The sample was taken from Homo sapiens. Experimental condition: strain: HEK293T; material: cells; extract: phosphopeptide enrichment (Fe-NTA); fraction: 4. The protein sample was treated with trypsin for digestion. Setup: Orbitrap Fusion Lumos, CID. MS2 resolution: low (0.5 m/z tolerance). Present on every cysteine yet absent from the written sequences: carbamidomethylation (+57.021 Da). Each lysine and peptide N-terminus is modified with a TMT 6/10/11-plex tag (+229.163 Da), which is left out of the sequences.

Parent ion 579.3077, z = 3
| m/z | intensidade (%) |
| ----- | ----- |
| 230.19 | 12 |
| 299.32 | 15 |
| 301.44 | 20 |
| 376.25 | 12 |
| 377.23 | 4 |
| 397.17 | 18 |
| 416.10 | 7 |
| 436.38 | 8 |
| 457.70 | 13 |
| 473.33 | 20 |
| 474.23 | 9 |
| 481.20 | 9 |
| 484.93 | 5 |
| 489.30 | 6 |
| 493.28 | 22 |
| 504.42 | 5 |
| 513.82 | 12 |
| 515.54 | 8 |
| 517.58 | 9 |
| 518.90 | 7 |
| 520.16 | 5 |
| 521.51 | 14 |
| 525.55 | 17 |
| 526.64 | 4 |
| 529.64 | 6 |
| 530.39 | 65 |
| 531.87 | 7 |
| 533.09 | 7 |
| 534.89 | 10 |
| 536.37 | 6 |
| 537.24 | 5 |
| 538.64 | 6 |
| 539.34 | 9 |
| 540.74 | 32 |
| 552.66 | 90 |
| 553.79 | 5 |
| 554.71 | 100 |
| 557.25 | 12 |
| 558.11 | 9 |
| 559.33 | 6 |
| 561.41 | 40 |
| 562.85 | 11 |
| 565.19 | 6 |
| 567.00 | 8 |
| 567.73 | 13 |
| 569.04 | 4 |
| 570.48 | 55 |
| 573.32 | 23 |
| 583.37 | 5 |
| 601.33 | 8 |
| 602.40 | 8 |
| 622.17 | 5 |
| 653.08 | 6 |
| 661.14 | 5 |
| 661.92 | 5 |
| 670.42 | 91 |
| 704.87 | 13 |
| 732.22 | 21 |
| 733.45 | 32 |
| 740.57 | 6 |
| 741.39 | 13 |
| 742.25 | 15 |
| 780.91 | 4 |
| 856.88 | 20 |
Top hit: S[+79.9663]PQENLREPK
Probability correct: 99%
Mods: phosphorylation on S1
Elemental formula: C66[13C]8H125N18[15N]2O25P
Calculated mass: 1734.9071 Da
Precursor mass error: -3.4 ppm
Cleavages seen: 6 of 9
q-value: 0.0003
Source protein: PHD finger protein 20 (PHF20, Q9BVI0)
Order taken from the database: P2-E4, L6-R7
Assignments:
mz,ion
376.25,y1
473.33,y2
602.40,y3
436.38,y5 2+
493.28,y6 2+
670.42,y9 2+
397.17,b1
567.73,b7 2+
741.39,y4-NH3
518.90,b7-H3PO4 2+
583.37,b8-H3PO4 2+
573.32,p-H2O 3+